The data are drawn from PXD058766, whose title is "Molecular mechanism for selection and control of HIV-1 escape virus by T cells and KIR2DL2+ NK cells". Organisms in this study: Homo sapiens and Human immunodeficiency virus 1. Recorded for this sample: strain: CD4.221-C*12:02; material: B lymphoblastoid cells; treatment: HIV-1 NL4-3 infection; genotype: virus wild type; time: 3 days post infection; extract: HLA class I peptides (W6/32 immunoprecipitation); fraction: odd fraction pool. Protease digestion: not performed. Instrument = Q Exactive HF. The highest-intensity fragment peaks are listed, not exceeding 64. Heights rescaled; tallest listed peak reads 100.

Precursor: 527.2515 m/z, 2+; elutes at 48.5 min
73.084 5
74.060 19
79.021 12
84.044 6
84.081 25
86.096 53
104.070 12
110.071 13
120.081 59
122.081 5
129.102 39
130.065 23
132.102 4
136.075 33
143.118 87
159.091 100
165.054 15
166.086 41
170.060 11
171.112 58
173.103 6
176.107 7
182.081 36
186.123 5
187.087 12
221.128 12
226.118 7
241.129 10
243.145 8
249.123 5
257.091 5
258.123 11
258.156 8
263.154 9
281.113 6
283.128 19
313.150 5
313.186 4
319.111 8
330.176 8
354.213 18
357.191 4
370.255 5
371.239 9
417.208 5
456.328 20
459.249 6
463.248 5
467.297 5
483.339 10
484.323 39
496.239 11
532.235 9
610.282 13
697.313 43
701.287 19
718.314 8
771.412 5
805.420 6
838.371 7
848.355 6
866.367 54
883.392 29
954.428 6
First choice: VAWSNKSDF (99%)
Molecular formula: C48H68N12O15
Error: -4.0 ppm
Cleavages seen: 7 of 8
Fragment matches: 166.086 = y1; 281.113 = y2; 496.239 = y4; 610.282 = y5; 697.313 = y6; 883.392 = y7; 954.428 = y8; 171.112 = b2; 357.191 = b3; 866.367 = y7-NH3; 143.118 = a2; 243.145 = internal NK; 258.123 = internal AW; 330.176 = internal SNK; 417.208 = internal SNKS; 84.081 = Imm-K-NH3; 120.081 = Imm-F; 159.091 = Imm-W